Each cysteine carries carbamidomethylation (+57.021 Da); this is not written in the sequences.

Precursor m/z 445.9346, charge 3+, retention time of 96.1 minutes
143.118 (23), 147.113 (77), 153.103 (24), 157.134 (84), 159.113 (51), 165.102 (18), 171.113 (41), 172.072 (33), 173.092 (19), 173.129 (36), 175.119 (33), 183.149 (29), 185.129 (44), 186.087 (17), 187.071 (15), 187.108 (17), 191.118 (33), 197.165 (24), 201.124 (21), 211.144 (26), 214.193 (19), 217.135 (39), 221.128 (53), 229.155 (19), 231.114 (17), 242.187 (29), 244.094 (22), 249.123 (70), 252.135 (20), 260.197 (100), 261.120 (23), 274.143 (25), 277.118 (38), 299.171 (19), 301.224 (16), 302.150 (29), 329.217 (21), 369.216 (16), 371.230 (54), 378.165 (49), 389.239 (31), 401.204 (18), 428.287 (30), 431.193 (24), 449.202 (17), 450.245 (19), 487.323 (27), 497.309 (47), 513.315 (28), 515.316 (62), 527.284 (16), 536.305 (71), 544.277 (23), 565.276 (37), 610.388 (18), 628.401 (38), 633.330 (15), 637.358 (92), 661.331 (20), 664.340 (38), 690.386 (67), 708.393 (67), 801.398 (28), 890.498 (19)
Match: KISVSLATFELK
Estimated confidence: 0.99
Modified residues: none; Chemical formula: C62H106N14O18; Precursor error: +0.8 ppm; Share of listed intensity explained: 43%; Bond coverage: 10 of 11; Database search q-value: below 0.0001; From protein: Activator of Hsp90 ATPase homologue 1/2-like C-terminal domain-containing protein (Rmet_1798, Q1LME9); Location: 271-282; Taxon: Cupriavidus metallidurans; Residues the ladder does not order: K1-I2
Peak identities:
143.118 23 ?
147.113 77 y(1)
153.103 24 ?
157.134 84 ?
159.113 51 ?
165.102 18 ?
171.113 41 ?
172.072 33 ?
173.092 19 ?
173.129 36 ?
175.119 33 ?
183.149 29 ?
185.129 44 ?
186.087 17 ?
187.071 15 ?
187.108 17 ?
191.118 33 ?
197.165 24 ?
201.124 21 ?
211.144 26 ?
214.193 19 a(2)
217.135 39 ?
221.128 53 ?
229.155 19 ?
231.114 17 ?
242.187 29 b(2)
244.094 22 ?
249.123 70 ?
252.135 20 ?
260.197 100 y(2)
261.120 23 ?
274.143 25 ?
277.118 38 ?
299.171 19 ?
301.224 16 a(3)
302.150 29 ?
329.217 21 b(3)
369.216 16 ?
371.230 54 y(3)-H2O
378.165 49 internal TFE
389.239 31 y(3)
401.204 18 ?
428.287 30 b(4)
431.193 24 ?
449.202 17 internal ATFE
450.245 19 ?
487.323 27 a(5)
497.309 47 b(5)-H2O
513.315 28 ?
515.316 62 b(5)
527.284 16 ?
536.305 71 y(4)
544.277 23 ?
565.276 37 ?
610.388 18 b(6)-H2O
628.401 38 b(6)
633.330 15 ?
637.358 92 y(5)
661.331 20 ?
664.340 38 ?
690.386 67 y(6)-H2O
708.393 67 y(6)
801.398 28 ?
890.498 19 y(8)-H2O
Another precursor seems to contribute: AFQM(ox)HPFKPLVLHVDFQR/5 at m/z 446.04, with y(1) 175.12, y(3) 450.25, y(4) 565.28, y(5) 664.34, y(6) 801.40

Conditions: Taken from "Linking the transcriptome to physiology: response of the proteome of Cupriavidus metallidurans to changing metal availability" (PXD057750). The sample analysed here came from Cupriavidus metallidurans CH34. Sample conditions: medium: Tris-buffered mineral salt medium with sodium gluconate. The protease here was trypsin. These are HCD spectra acquired on Orbitrap Exploris 480.